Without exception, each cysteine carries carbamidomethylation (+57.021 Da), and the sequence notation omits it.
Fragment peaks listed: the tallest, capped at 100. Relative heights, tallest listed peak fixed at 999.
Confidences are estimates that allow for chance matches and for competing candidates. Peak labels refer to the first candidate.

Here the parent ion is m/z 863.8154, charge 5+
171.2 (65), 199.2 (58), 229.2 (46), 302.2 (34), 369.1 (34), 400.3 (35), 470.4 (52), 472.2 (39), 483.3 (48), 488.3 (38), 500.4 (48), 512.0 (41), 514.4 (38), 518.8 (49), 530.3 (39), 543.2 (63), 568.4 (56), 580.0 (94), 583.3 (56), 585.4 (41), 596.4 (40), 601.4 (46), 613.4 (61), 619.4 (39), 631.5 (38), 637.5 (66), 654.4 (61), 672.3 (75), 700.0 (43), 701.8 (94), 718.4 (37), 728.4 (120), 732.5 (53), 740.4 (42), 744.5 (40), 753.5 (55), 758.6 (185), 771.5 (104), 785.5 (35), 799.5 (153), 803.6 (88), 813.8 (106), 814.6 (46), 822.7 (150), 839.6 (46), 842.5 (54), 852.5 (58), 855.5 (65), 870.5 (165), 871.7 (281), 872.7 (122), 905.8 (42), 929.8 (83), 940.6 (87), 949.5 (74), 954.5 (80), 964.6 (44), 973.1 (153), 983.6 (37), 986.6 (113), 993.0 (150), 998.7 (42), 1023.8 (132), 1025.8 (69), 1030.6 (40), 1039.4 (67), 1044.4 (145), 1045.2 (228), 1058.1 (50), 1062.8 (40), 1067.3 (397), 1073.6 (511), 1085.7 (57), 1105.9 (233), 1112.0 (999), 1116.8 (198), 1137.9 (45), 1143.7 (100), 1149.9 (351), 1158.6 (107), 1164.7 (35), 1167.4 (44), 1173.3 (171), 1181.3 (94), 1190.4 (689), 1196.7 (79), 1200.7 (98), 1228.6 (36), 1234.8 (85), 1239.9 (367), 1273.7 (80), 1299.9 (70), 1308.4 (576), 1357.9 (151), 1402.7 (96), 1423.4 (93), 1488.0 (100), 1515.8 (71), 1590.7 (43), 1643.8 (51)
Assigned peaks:
mz,ion
631.5,y5
732.5,y6 +T
803.6,y7 +A
940.6,y8 +H
1158.6,y10 +SM
580.0,y10²⁺
1273.7,y11 +D
637.5,y11²⁺
1402.7,y12 +E
701.8,y12²⁺
1515.8,y13 +L
758.6,y13²⁺
1643.8,y14 +Q
822.7,y14²⁺
929.8,y16²⁺ +DV
973.1,y17²⁺ +S
1023.8,y18²⁺ +T
1067.3,y19²⁺ +S
1116.8,y20²⁺ +V
1190.4,y21²⁺ +F
1239.9,y22²⁺ +V
1308.4,y23²⁺ +H
1357.9,y24²⁺ +V
1423.4,y25²⁺ +M
1488.0,y26²⁺ +E
1044.4,y28³⁺ +GV
1073.6,y29³⁺ +S
1112.0,y30³⁺ +D
1173.3,y32³⁺ +AI
199.2,b2 +VV
500.4,b5 +EGD
728.4,b7 +ID
799.5,b8 +A
870.5,b9 +A
983.6,b10 +I
785.5,y7-H2O
1181.3,y21-H2O²⁺
852.5,b9-H2O
171.2,a2
771.5,a8
Candidate: VVEGDIDAAIDSGVEMVHVFVSTSDVQLEDSMHATRQEAK - 99%
PTMs: none; Error: -0.3 ppm; Explained intensity: 62%; Bond coverage: 28 of 39; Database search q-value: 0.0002; Precursor neutral mass: 4314.041 Da; Residues the ladder does not order: E3-D5, I6-D7, G13-V14, D25-V26, S31-M32, R36-K40

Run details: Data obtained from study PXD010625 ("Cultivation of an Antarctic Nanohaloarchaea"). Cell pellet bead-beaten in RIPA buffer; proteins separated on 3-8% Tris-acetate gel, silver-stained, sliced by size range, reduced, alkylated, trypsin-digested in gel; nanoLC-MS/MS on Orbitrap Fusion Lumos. Sample conditions: run type: fraction series; organism: Candidatus Nanohaloarchaeum antarcticus with Halorubrum lacusprofundi (enrichment co-culture); material: cells (whole cell protein extract); extract: SDS-PAGE gel slice, in-gel trypsin digest; fraction: gel slice 52-95 kDa. Digestion of the proteins employed trypsin. For these measurements the instrument was Orbitrap Fusion Lumos. MS2 resolution: low (0.5 m/z tolerance).